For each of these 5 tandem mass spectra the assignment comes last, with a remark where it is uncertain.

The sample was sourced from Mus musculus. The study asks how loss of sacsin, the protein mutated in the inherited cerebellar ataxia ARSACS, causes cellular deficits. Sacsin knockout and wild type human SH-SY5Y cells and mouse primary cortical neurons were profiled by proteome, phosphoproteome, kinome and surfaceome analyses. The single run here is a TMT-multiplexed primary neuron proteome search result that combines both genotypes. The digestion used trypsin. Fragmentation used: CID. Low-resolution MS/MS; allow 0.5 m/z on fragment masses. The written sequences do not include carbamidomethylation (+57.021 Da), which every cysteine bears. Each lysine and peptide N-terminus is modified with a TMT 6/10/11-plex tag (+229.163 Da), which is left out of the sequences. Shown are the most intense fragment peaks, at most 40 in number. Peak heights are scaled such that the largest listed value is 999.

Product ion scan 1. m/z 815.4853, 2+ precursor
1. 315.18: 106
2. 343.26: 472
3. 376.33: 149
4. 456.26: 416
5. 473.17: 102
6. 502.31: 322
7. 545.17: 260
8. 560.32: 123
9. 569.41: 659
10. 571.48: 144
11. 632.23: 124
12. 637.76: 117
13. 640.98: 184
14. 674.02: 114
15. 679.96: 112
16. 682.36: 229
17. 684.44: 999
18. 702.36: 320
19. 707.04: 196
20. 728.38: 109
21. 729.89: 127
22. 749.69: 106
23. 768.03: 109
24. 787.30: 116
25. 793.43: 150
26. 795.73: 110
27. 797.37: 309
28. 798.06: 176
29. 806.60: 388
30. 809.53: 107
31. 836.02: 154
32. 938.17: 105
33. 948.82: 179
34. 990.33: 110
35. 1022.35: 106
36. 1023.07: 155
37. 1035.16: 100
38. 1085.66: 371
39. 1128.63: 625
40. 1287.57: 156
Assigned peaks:
502.31: y4
1085.66: y9
1287.57: y11
343.26: b1
545.17: b3
787.30: b5
1128.63: b8
315.18: a1
806.60: precursor-H2O++
Rank 1: LSDEILIDILTR
ID confidence: tentative

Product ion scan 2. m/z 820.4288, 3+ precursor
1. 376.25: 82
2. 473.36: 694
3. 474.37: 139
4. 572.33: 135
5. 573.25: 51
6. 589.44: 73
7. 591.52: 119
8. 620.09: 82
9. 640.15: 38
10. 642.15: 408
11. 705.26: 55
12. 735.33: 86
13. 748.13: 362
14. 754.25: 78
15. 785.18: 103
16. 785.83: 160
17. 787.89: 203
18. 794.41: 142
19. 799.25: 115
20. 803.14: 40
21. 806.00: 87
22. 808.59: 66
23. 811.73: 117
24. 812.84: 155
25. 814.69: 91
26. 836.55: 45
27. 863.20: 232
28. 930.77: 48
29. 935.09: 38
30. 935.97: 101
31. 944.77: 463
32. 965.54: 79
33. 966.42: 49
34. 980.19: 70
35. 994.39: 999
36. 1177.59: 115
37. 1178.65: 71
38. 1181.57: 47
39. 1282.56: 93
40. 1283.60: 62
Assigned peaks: no assignments
Rank 1: unknown

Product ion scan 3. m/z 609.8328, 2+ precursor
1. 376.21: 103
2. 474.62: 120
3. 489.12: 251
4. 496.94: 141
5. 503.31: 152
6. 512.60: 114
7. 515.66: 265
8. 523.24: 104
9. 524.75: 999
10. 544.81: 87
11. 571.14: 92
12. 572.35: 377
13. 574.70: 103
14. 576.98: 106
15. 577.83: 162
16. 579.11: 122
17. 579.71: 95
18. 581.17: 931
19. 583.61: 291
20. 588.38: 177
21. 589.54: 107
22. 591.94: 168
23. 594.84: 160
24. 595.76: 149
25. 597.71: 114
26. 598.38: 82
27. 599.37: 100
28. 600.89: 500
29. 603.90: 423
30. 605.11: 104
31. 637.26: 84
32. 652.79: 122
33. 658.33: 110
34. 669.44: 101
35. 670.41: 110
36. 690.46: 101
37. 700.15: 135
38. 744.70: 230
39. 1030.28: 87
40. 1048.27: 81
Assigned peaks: no assignments
Rank 1: unidentified

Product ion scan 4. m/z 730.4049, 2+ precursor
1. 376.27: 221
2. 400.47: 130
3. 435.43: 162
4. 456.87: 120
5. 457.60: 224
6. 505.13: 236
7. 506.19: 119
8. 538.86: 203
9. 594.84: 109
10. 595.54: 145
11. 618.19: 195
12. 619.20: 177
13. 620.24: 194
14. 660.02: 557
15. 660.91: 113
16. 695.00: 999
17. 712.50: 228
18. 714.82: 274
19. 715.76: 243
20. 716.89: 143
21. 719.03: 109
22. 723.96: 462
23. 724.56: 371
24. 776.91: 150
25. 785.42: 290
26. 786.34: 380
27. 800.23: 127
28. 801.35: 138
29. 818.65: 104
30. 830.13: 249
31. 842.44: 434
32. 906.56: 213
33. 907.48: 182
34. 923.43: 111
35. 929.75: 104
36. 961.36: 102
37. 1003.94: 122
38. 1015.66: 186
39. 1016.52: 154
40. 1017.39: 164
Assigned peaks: no assignments
Rank 1: not identified

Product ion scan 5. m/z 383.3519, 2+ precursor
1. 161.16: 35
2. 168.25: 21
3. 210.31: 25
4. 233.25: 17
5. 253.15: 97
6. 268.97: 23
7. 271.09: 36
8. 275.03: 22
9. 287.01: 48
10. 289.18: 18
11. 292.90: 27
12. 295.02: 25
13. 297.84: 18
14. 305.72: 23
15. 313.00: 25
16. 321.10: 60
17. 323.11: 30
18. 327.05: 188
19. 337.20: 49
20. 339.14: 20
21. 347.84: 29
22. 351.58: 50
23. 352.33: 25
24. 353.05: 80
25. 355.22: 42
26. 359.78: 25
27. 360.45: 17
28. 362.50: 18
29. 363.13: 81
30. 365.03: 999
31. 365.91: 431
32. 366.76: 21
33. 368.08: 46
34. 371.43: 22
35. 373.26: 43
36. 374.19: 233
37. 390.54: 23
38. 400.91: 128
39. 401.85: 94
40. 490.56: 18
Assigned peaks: no assignments
Rank 1: no reliable match